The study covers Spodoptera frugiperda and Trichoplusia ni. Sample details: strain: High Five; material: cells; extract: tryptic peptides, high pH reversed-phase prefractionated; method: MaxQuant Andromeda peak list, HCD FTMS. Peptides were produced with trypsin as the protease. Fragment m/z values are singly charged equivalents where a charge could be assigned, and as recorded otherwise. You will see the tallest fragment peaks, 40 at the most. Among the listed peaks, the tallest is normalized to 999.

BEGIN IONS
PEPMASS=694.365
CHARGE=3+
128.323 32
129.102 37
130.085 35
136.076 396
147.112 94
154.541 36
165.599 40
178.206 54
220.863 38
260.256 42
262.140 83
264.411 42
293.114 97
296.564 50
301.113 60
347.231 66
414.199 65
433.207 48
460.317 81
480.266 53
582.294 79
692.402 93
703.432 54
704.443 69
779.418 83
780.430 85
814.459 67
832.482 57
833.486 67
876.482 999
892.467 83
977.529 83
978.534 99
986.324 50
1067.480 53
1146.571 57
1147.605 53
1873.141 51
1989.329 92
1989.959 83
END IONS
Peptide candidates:
1. LGQDVLSVYETPSFGLLDK (90%)
PTMs: none | Calculated monoisotopic mass: 2080.0728 Da | Share of listed intensity explained: 59%
Peaks accounted for: 129.10 y1-H2O, 130.09 y1-NH3, 136.08 Imm-Y, 147.11 y1, 262.14 y2, 293.11 internal YE, 301.11 internal GQD, 414.20 b4, 433.21 internal TPSF, 480.27 y9-H2O^2, 692.40 y6, 876.48 y8, 977.53 y9, 978.53 y9 isotope